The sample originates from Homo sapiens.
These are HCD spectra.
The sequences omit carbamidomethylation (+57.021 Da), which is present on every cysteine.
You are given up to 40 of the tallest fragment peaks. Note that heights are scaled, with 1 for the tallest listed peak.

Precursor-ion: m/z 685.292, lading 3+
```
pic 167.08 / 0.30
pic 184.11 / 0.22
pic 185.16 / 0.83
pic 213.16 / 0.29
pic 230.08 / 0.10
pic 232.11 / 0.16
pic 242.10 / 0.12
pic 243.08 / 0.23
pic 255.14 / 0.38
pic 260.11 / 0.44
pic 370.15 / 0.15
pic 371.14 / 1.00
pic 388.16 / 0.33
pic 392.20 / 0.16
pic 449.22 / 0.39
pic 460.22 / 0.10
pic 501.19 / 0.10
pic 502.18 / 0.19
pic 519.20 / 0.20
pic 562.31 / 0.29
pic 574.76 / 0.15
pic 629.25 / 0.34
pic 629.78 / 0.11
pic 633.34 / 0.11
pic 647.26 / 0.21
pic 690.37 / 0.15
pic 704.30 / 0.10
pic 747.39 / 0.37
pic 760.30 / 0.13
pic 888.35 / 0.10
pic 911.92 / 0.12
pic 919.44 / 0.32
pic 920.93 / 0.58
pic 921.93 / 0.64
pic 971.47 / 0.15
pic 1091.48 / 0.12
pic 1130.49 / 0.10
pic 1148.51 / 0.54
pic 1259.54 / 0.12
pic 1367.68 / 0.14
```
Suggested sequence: QMQMQMQGGDGDGGALGHHV
Est. probability: 99%
Modified residues: none | Bond coverage: 14 of 19 | Measured neutral mass: 2052.854 Da | Order not shown by the fragments: Q1-M2, M6-Q7, G9-D10, G11-D12, H19-V20
Assigned peaks: 255.14 [y2] | 392.20 [y3] | 449.22 [y4] | 562.31 [y5] | 633.34 [y6] | 690.37 [y7] | 747.39 [y8] | 919.44 [y10] | 460.22 [y10 2+] | 1091.48 [y12] | 1148.51 [y13] | 574.76 [y13 2+] | 704.30 [y15 2+] | 260.11 [b2] | 388.16 [b3] | 519.20 [b4] | 647.26 [b5] | 1130.49 [y13-H2O] | 1259.54 [y14-NH3] | 629.78 [y14-H2O 2+] | 242.10 [b2-H2O] | 243.08 [b2-NH3] | 370.15 [b3-H2O] | 371.14 [b3-NH3] | 501.19 [b4-H2O] | 502.18 [b4-NH3] | 629.25 [b5-H2O] | 888.35 [b7-H2O] | 232.11 [a2] | 230.08 [internal-GGD]